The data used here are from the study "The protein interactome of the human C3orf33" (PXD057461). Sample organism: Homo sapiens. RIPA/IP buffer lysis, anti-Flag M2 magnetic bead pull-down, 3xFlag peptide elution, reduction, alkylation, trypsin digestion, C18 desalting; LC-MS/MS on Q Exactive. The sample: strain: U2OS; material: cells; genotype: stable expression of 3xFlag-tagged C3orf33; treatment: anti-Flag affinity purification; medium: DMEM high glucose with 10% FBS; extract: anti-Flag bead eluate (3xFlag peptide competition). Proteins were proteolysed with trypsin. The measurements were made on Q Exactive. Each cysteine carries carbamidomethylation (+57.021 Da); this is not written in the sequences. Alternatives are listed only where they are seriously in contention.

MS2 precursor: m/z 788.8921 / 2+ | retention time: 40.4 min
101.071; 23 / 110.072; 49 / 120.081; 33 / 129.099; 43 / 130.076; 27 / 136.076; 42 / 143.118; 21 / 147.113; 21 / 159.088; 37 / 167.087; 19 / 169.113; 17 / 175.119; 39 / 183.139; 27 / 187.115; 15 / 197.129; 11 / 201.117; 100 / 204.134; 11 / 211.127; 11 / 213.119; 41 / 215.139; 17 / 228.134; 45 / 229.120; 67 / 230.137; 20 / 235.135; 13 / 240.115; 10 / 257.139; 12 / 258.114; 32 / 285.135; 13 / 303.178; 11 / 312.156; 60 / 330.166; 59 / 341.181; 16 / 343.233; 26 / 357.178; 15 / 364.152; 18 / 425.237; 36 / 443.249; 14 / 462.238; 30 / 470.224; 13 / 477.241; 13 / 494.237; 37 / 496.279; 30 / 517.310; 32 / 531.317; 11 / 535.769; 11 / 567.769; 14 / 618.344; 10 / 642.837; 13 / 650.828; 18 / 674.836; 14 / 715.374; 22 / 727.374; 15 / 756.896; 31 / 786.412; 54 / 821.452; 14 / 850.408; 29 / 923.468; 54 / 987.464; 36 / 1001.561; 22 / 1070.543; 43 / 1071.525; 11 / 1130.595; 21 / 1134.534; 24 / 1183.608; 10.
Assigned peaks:
175.119  y1
303.178  y2
517.310  y4
850.408  y7
987.464  y8
494.237  y8(2+)
1134.534  y9
567.769  y9(2+)
674.836  y11(2+)
229.120  b2
330.166  b3
443.249  b4
727.374  b6
715.374  y6-CH4SO
786.412  y7-CH4SO
923.468  y8-CH4SO
462.238  y8-CH4SO(2+)
1070.543  y9-CH4SO
535.769  y9-CH4SO(2+)
642.837  y11-CH4SO(2+)
312.156  b3-H2O
425.237  b4-H2O
756.896  precursor-CH4SO(2+)
101.071  Imm-Q
110.072  Imm-H
120.081  Imm-F
Best match: DITLFHAM[Oxidation]DTLQR
How sure: high
Mods: oxidation on M8; Molecular formula: C68H109N19O22S; Share of listed intensity explained: 50%; Cleavages seen: 8 of 12